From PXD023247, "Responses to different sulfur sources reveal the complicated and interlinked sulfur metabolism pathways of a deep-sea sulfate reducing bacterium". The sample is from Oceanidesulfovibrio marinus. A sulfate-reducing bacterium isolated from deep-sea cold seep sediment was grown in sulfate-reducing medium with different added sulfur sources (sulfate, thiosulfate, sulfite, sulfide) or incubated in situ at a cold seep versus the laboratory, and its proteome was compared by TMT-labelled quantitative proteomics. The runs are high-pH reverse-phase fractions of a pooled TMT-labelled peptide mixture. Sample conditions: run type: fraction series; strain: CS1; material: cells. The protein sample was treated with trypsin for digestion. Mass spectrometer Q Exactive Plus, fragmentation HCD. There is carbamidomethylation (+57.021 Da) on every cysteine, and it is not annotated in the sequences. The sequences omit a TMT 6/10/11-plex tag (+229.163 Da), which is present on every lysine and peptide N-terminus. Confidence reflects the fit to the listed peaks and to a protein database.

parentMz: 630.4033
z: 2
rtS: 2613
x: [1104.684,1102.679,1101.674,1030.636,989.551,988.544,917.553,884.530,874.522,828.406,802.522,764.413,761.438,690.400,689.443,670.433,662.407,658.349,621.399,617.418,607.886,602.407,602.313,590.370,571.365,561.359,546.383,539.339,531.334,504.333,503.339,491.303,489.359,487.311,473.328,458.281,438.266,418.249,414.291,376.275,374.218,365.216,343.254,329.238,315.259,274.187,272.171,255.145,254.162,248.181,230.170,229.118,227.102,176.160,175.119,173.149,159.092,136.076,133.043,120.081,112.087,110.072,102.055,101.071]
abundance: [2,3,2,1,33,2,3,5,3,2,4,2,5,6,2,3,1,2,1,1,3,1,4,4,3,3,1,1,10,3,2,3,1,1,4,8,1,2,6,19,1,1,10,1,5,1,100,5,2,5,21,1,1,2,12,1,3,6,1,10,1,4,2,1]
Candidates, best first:
  LDLVVDK 99%
Theoretical neutral mass: 1258.7902 Da
Precursor error: +1.4 ppm
Matched intensity: 25%
Bonds covered: 6 of 6
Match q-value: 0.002
Measured neutral mass: 1258.792 Da
Residues the ladder does not order: none
Fragment annotation:
y_1 +K	376.275
y_2 +D	491.303
y_3 +V	590.370
y_4 +V	689.443
y_5 +L	802.522
y_6 +D	917.553
b_1 +L	343.254
b_2 +D	458.281
b_3 +L	571.365
b_4 +V	670.433
b_6 +VD	884.530
a_1	315.259
parent-H2O 2+	621.399
whole tag	230.170